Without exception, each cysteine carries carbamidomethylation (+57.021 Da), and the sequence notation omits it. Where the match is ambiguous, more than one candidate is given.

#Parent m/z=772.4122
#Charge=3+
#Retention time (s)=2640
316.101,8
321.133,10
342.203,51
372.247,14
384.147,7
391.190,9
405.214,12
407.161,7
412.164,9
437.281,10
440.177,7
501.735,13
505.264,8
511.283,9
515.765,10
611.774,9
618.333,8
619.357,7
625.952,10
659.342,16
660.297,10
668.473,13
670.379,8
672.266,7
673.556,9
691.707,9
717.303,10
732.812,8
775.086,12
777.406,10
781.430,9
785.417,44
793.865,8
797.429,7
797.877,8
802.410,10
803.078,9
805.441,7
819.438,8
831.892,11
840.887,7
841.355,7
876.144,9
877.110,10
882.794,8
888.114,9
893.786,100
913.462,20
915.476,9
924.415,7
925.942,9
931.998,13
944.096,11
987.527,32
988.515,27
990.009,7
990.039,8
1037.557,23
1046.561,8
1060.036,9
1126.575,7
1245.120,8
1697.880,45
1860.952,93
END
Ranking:
1) ELVIYQGLNAALLDGRWNNR - 0.90
Modifications: none | Chemical formula: C103H163N31O30 | Calculated mass: 2314.2182 Da | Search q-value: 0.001 | Source protein: Vitamin B12 receptor (CCNA_01826, A0A0H3C7I0) | Residues: 275-294 | Species: Caulobacter vibrioides | Residues whose order the peaks leave open: E1-L2, G7-L12, L13-D14, G15-R20
Peak labels: 1860.952 = y16+ | 342.203 = b3+ | 1697.880 = y15+ | 785.417 = y14++ | 987.527 = y17++ | 405.214 = internal IYQ | 515.765 = y8++ | 437.281 = b4-H2O+ | 802.410 = y6+ | 691.707 = y18+++ | 1126.575 = y9-NH3+

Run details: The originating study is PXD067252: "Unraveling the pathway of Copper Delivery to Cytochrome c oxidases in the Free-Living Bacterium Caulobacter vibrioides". The sample was obtained from Caulobacter vibrioides NA1000. Recorded for this sample: strain: NA1000; material: whole cells. enzyme=trypsin. Instrument: timsTOF Pro.